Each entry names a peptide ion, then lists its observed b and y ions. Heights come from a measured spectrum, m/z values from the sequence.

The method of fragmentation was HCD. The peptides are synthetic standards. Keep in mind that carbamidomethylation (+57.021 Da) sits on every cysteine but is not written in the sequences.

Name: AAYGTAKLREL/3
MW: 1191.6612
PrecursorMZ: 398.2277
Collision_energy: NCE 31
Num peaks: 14
132.102 4 y1
143.081 28 b2
329.716 10 y5++
365.235 14 y6++
415.758 20 y7++
417.246 15 y3
444.269 85 y8++
525.801 100 y9++
530.330 42 y4
561.319 44 y10++
658.425 33 y5
729.462 43 y6
830.509 17 y7
887.531 41 y8

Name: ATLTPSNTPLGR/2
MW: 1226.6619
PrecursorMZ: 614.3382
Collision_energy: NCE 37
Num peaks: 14
173.092 10 b2
175.119 4 y1
232.140 2 y2
286.176 2 b3
387.224 7 b4
421.230 14 y8++
442.277 14 y4
471.754 3 y9++
543.325 5 y5
657.368 9 y6
744.400 16 y7
841.453 100 y8
942.500 14 y9
1055.584 6 y10

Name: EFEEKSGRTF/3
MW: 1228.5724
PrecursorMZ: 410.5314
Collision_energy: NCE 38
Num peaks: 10
166.086 21 y1
267.134 7 y2
277.118 5 b2
348.195 8 y6++
423.235 4 y3
477.238 1 y8++
480.257 36 y4
567.289 100 y5
695.383 16 y6
824.426 4 y7

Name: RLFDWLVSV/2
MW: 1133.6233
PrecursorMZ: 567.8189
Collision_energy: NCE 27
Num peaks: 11
118.086 11 y1
205.118 80 y2
304.187 7 y3
416.229 8 b6++
465.763 6 b7++
509.279 6 b8++
532.288 8 b4
718.367 30 b5
831.451 81 b6
930.520 100 b7
1017.552 11 b8

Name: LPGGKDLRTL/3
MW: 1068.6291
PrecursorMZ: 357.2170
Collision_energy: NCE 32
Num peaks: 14
132.102 11 y1
211.144 2 b2
233.150 9 y2
341.200 9 b7++
373.232 11 y6++
389.251 30 y3
401.743 12 y7++
430.253 52 y8++
478.780 36 y9++
502.335 100 y4
617.362 91 y5
745.457 8 y6
802.478 26 y7
859.500 95 y8

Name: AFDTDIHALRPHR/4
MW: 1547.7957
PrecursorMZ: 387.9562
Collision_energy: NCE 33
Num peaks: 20
175.119 61 y1
219.113 8 b2
283.169 1 y4++
296.175 28 y7+++
312.178 2 y2
333.870 7 y8+++
334.140 1 b3
339.712 9 y5++
372.212 4 y9+++
375.230 53 y6++
380.865 2 b10+++
405.895 8 y10+++
409.231 30 y3
443.760 100 y7++
500.302 88 y8++
557.815 85 y9++
608.339 39 y10++
665.852 32 y11++
678.416 3 y5
749.453 5 y6

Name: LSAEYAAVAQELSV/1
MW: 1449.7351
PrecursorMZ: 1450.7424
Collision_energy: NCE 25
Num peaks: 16
401.203 3 b4
447.245 3 y4
564.266 6 b5
635.304 20 b6
646.341 13 y6
706.341 60 b7
745.409 13 y7
805.409 100 b8
816.446 12 y8
876.446 57 b9
887.483 7 y9
1004.505 34 b10
1050.547 3 y10
1133.547 96 b11
1246.631 37 b12
1333.663 13 b13

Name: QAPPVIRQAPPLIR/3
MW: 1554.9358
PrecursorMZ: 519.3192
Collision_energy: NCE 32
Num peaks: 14
175.119 5 y1
200.103 3 b2
298.200 2 y5++
381.735 2 b7++
475.798 2 y8++
498.340 4 y4
532.340 5 y9++
581.875 6 y10++
595.393 8 y5
630.401 62 y11++
666.430 1 y6
678.927 100 y12++
714.446 4 y13++
794.488 2 y7

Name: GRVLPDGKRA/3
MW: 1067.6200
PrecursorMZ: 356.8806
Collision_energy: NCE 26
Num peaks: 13
214.130 11 b2
216.140 24 y4++
246.156 5 y2
262.171 5 b5++
273.653 2 y5++
313.198 36 b3
322.180 35 y6++
374.251 3 y3
426.282 98 b4
431.272 49 y4
546.299 100 y5
638.362 12 b6
643.352 23 y6

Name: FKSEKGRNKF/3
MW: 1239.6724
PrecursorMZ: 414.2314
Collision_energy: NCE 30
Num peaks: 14
166.086 9 y1
276.171 8 b2
294.181 1 y2
375.224 20 y6++
408.224 7 y3
439.746 5 y7++
474.257 11 b8++
483.262 100 y8++
538.304 13 b9++
547.309 68 y9++
621.347 16 y5
749.442 10 y6
878.484 2 y7
965.516 6 y8

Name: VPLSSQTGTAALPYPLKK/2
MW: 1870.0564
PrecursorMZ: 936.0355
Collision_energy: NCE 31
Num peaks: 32
147.113 9 y1
197.128 49 b2
275.208 26 y2
310.213 16 b3
388.292 5 y3
397.245 17 b4
484.277 4 b5
485.345 100 y4
612.335 13 b6
648.408 7 y5
713.383 8 b7
737.917 3 y14++
745.461 94 y6
770.404 4 b8
781.433 11 y15++
837.975 3 y16++
858.545 22 y7
871.452 5 b9
886.501 47 y17++
929.582 16 y8
942.489 8 b10
1000.619 16 y9
1013.526 17 b11
1101.667 9 y10
1126.610 15 b12
1158.688 41 y11
1259.736 40 y12
1386.726 5 b14
1387.794 16 y13
1474.826 22 y14
1561.858 30 y15
1674.943 12 y16

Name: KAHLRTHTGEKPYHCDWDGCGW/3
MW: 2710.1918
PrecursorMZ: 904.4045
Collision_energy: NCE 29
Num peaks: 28
200.139 10 b2
205.097 50 y1
262.119 98 y2
337.198 12 b3
422.149 30 y3
422.749 15 b7++
473.272 17 b8++
479.171 19 y4
566.305 42 b10++
594.198 7 y5
630.352 100 b11++
678.878 7 b12++
707.431 10 b6
760.410 26 b13++
780.277 16 y6
828.940 64 b14++
844.490 17 b7
908.955 21 b15++
966.468 63 b16++
1059.508 27 b17++
1117.021 97 b18++
1131.602 24 b10
1145.532 68 b19++
1188.008 12 y19++
1192.393 13 y9
1225.547 21 b20++
1254.058 39 b21++
1259.697 14 b11

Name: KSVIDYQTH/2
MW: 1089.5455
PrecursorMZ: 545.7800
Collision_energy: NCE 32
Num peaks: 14
156.077 100 y1
216.134 12 b2
257.124 54 y2
315.203 18 b3
385.183 14 y3
428.287 8 b4
543.314 16 b5
548.246 40 y4
663.273 46 y5
776.357 53 y6
834.436 10 b7
875.426 36 y7
935.483 9 b8
962.458 65 y8

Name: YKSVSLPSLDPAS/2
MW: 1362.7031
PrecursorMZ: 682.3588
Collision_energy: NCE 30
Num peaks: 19
106.050 3 y1
177.087 3 y2
274.140 100 y3
292.166 10 b2
379.198 3 b3
388.221 2 b7++
389.167 12 y4
478.266 6 b4
545.793 4 b10++
565.298 7 b5
594.319 2 b11++
678.382 40 b6
686.336 42 y7
775.435 3 b7
799.420 6 y8
862.467 4 b8
975.551 6 b9
1072.552 5 y11
1090.578 33 b10